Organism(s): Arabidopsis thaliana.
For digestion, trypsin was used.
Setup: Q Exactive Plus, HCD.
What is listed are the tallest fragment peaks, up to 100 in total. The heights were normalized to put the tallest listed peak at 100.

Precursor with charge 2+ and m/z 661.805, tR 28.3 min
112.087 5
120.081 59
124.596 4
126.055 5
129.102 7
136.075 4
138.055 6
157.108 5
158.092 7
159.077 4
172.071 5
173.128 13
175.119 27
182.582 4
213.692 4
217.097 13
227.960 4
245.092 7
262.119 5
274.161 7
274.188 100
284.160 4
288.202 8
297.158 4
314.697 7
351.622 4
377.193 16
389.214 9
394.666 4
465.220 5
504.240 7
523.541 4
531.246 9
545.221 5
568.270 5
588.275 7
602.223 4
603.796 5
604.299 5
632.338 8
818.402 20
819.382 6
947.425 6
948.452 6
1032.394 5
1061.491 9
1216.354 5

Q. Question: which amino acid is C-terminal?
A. Arginine (R)

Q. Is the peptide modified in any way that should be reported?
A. No.

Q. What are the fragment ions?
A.
  112.087 imm R-NH3
  120.081 imm F
  157.108 y(1)-H2O
  158.092 y(1)-NH3
  172.071 internal NG
  175.119 y(1)
  245.092 b(2)-NH3
  262.119 b(2)
  274.188 y(2)
  389.214 y(3)
  465.220 y(8)-H2O++
  504.240 y(4)
  531.246 y(10)++
  588.275 y(11)++
  632.338 y(5)
  818.402 y(7)
  1032.394 b(10)-NH3
  1061.491 y(10)

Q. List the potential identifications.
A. FNGGEGEKDDVR
ID confidence: 99%

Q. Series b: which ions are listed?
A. b2.